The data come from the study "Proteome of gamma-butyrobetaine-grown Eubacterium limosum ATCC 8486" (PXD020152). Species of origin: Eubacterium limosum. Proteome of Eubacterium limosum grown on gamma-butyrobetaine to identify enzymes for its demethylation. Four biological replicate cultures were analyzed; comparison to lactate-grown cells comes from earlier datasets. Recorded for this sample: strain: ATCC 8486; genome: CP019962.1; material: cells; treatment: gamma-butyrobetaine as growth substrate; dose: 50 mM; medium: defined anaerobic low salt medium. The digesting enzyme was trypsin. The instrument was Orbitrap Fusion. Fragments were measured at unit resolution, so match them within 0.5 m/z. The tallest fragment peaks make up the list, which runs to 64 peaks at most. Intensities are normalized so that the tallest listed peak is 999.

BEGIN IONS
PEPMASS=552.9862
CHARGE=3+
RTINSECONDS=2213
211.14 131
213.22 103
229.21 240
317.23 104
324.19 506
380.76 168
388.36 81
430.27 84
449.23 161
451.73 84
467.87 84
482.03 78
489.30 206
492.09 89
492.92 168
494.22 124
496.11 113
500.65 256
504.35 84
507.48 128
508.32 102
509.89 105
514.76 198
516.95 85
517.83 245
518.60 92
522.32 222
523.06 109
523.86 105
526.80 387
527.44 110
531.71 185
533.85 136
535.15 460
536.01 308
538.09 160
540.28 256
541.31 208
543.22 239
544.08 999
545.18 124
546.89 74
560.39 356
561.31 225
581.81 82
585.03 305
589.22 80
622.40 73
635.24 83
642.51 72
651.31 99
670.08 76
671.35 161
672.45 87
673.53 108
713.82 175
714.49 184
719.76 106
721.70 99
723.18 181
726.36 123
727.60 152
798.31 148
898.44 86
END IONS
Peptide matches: {"VLLVEDEVSLATALGK": 0.99}
Mass error: +1.3 ppm
Explained intensity: 22%
Identified fragments: b2 at 213.22, y3 at 317.23, y8++ at 380.76, y4 at 388.36, y9++ at 430.27, b8++ at 449.23, y5 at 489.30, b9++ at 492.92, parent-H2O+++ at 546.89, y6 at 560.39, b11++ at 585.03, y7 at 673.53, y14++ at 723.18, b14++ at 727.60, b7 at 798.31